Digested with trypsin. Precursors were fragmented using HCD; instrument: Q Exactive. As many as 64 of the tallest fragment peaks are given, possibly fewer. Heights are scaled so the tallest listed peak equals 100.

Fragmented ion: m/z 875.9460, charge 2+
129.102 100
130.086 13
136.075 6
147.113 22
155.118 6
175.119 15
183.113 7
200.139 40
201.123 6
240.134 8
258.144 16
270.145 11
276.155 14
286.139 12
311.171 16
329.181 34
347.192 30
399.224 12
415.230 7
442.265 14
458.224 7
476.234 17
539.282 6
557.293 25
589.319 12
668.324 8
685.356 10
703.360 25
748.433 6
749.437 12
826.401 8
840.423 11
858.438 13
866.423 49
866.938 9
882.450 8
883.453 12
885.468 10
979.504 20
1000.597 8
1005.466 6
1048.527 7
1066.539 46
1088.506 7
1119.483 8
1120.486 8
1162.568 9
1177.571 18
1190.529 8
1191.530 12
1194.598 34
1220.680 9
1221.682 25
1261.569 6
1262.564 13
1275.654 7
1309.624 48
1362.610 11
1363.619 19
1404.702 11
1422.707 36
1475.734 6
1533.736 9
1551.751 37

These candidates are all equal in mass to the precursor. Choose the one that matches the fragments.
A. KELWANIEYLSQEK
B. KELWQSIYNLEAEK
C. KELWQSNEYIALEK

Answer: B
Matches among the b and y ions: 5 for A, 14 for B and 8 for C.

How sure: probable
What each peak is: 129.102 (y1-H2O) | 130.086 (y1-NH3) | 136.075 (Imm-Y) | 147.113 (y1) | 183.113 (int(SI-H2O)) | 201.123 (int(SI)) | 240.134 (b2-H2O) | 258.144 (b2) | 276.155 (y2) | 329.181 (y3-H2O) | 347.192 (y3) | 458.224 (y4-H2O) | 476.234 (y4) | 589.319 (y5) | 703.360 (y6) | 866.423 (y7) | 866.938 (precursor-H2O²⁺) | 979.504 (y8) | 1066.539 (y9) | 1177.571 (y10-NH3) | 1194.598 (y10) | 1275.654 (b10) | 1404.702 (b11) | 1475.734 (b12)